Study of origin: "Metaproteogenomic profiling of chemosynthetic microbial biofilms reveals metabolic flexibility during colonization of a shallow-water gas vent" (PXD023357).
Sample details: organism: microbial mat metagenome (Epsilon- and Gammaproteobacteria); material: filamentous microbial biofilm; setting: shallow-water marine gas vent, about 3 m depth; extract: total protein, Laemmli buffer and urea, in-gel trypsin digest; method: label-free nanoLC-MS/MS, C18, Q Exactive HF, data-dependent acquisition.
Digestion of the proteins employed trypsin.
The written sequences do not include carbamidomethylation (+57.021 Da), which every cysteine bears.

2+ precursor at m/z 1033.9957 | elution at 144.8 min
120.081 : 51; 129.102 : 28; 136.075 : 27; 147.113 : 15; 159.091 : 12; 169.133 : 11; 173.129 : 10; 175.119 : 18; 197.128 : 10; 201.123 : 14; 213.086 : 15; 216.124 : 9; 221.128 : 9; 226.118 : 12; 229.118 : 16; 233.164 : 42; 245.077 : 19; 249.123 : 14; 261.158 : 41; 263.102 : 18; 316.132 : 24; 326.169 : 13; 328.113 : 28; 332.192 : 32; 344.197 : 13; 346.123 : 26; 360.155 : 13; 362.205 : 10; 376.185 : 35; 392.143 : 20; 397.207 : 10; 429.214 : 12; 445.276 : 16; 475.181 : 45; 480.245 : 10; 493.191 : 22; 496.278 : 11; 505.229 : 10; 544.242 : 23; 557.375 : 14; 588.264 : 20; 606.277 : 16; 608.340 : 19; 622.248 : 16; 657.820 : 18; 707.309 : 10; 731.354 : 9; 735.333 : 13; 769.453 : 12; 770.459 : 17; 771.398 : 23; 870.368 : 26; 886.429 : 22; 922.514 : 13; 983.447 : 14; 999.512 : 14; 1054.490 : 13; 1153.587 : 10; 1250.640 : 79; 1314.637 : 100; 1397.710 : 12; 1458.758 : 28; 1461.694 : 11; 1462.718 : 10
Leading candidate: IFDETFPAM[+15.9949]IDYYIANK
Match probability: 0.99
Error: +3.0 ppm
Cleavages seen: 12 of 16
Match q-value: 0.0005
Precursor neutral mass: 2065.977 Da
Stretches of unproven order: I1-F2, P7-M9, A15-N16
Fragment annotation:
120.081,imm. F
129.102,y1-H2O
136.075,imm. Y
147.113,y1
201.123,internal-ID-CO
221.128,internal-TF-CO
229.118,internal-ID
233.164,a2
245.077,internal-DE
249.123,internal-TF
261.158,b2
263.102,internal-FD
316.132,internal-PAM[+15.9949]
328.113,internal-DET-H2O
332.192,y3
346.123,internal-DET
376.185,b3
392.143,internal-FDE
429.214,internal-PAM[+15.9949]I
445.276,y4
493.191,internal-FDET
505.229,b4
544.242,internal-PAM[+15.9949]ID
588.264,b5-H2O
606.277,b5
608.340,y5
657.820,y11 2+
707.309,internal-PAM[+15.9949]IDY
731.354,y12 2+
735.333,b6-H2O
771.398,y6
886.429,y7
999.512,y8
1153.587,y10-CH4SO
1250.640,y11-CH4SO
1314.637,y11
1397.710,y12-CH4SO
1461.694,y12